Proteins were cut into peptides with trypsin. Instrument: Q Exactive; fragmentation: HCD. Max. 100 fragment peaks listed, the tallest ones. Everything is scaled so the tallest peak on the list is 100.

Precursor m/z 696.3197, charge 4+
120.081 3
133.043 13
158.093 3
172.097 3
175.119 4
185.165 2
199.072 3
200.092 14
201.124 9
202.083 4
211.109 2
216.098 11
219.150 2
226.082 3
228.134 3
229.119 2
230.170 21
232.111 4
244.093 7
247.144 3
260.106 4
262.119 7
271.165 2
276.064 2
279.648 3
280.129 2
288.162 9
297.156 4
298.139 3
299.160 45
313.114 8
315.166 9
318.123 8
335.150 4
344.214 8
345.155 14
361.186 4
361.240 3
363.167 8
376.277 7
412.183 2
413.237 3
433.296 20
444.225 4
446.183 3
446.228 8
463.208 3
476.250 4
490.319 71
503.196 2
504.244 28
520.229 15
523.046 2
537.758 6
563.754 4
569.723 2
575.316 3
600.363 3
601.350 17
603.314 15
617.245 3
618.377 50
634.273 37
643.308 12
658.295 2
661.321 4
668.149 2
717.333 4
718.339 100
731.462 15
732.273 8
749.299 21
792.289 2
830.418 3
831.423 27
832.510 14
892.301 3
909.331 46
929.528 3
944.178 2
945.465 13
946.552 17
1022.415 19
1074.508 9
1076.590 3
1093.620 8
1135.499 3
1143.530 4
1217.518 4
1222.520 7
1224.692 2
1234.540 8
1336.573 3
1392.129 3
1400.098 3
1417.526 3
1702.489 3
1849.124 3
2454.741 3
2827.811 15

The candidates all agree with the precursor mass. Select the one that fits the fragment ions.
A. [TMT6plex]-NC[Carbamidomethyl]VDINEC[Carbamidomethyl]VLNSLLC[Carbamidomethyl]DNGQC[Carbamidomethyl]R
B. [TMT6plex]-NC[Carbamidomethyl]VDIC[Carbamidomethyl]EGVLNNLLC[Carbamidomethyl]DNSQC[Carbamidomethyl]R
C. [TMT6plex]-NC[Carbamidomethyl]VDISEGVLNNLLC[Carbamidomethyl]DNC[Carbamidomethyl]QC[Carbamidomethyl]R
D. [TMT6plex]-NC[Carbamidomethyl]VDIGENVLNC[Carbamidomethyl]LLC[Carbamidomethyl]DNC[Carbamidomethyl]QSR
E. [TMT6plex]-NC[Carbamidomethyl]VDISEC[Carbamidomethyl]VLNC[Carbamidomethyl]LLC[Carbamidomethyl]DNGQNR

A = [TMT6plex]-NC[Carbamidomethyl]VDINEC[Carbamidomethyl]VLNSLLC[Carbamidomethyl]DNGQC[Carbamidomethyl]R.

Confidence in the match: very high
What each peak is: y1 = 175.119, y2 = 335.150, y3 = 463.208, y4 = 520.229, y5 = 634.273, y6 = 749.299, y7 = 909.331, y8 = 1022.415, y9 = 1135.499, y10 = 1222.520, y11 = 1336.573, b1 = 344.214, b2 = 504.244, b3 = 603.314, b4 = 718.339, b5 = 831.423, b6 = 945.465, b7 = 1074.508, b8 = 1234.540, y1-NH3 = 158.093, y2-NH3 = 318.123, y3-NH3 = 446.183, y5-NH3 = 617.245, y6-NH3 = 732.273, y7-NH3 = 892.301, b8-NH3 = 1217.518, a2 = 476.250, a3 = 575.316, internal SL = 201.124, internal NS = 202.083, internal NE-CO = 216.098, internal NE-H2O = 226.082, internal IN = 228.134, internal DI = 229.119, internal C[Carbamidomethyl]V-CO = 232.111, internal NE = 244.093, internal C[Carbamidomethyl]V = 260.106, internal C[Carbamidomethyl]D = 276.064, internal LNS-H2O = 297.156, internal LNS = 315.166, Imm-C(cam) = 133.043, tag ion = 230.170